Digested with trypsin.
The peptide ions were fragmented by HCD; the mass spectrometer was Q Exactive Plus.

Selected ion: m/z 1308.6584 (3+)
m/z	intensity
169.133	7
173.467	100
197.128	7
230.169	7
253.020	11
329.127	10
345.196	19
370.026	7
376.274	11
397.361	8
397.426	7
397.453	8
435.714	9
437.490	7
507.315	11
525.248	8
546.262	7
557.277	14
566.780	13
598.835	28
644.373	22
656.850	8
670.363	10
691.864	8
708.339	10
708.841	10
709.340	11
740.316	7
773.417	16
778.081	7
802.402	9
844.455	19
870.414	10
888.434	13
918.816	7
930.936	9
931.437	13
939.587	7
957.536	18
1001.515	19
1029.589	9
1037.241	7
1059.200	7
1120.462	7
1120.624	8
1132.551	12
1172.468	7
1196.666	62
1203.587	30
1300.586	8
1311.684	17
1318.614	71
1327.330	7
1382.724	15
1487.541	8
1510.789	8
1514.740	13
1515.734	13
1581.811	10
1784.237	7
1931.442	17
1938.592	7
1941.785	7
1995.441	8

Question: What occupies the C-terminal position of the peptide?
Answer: K = lysine.

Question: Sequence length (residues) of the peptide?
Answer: Residue count: 32.

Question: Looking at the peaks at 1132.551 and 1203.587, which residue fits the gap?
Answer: They sit 71.036 apart, and that matches alanine (A) (residue mass 71.037).

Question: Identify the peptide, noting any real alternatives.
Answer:
  (+229.16)-DPDIMSIMADPVMQSILQQAQADPAALAEHMK(+229.16) - near certain

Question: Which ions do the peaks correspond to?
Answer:
| m/z | ion |
|---|---|
| 376.274 | y(1) |
| 507.315 | y(2) |
| 644.373 | y(3) |
| 773.417 | y(4) |
| 844.455 | y(5) |
| 957.536 | y(6) |
| 1196.666 | y(9) |
| 598.835 | y(9)++ |
| 1311.684 | y(10) |
| 1382.724 | y(11) |
| 691.864 | y(11)++ |
| 1510.789 | y(12) |
| 1581.811 | y(13) |
| 345.196 | b(1) |
| 557.277 | b(3) |
| 670.363 | b(4) |
| 888.434 | b(6) |
| 1001.515 | b(7) |
| 1132.551 | b(8) |
| 1203.587 | b(9) |
| 1318.614 | b(10) |
| 1514.740 | b(12) |
| 870.414 | b(6)-H2O |
| 1300.586 | b(10)-H2O |
| 169.133 | int(PV-CO) |
| 197.128 | int(PV) |
| 230.169 | tag ion |
| 1515.734 | b(12) isotope |

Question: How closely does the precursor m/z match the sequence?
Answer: Expected m/z 1308.6642; deviation -4.4 ppm.

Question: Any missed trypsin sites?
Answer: Missed sites: 0.

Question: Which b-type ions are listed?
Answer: b1, b3, b4, b6, b7, b8, b9, b10 and b12.